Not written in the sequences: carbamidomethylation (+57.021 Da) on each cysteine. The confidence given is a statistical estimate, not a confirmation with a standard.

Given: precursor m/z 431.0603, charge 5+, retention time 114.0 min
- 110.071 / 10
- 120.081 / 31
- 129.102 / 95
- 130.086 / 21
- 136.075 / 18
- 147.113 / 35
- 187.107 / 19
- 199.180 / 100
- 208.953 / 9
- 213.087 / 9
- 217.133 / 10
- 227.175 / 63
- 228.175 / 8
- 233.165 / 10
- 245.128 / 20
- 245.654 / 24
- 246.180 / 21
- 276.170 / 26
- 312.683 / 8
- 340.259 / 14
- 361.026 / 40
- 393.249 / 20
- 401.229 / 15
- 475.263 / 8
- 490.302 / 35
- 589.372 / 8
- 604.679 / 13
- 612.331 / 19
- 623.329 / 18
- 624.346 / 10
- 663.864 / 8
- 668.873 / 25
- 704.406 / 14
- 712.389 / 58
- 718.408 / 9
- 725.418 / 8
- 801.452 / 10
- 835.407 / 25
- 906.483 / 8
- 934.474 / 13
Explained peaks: y1 147.113, y2 246.180, y3 393.249, y4 490.302, y4++ 245.654, y5 589.372, y7 801.452, y7++ 401.229, y11++ 663.864, y12++ 712.389, y12+++ 475.263, y15+++ 604.679, b2 227.175, b3 340.259, y1-H2O 129.102, y1-NH3 130.086, a2 199.180, internal PD 213.087, internal PF-CO 217.133, internal PF 245.128, internal FK 276.170, internal PPKYH 623.329, Imm-H 110.071, Imm-F 120.081, Imm-Y 136.075
Best hit: ILLLFKPPKYHPDVPFVK [very strong, 99%]
Chemical formula: C109H167N23O22 | Theoretical neutral mass: 2150.2656 Da | Share of listed intensity explained: 75% | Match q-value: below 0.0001 | Taxon: Mus musculus | Neutral mass: 2150.265 Da | Stretches of unproven order: L4-K6, P8-H11, P12-D13

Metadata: Taxonomy: Mus musculus. The sample: genotype: wild type; material: lung; extract: integral membrane fraction (carbonate-extracted); time: adult. For digestion, trypsin was used.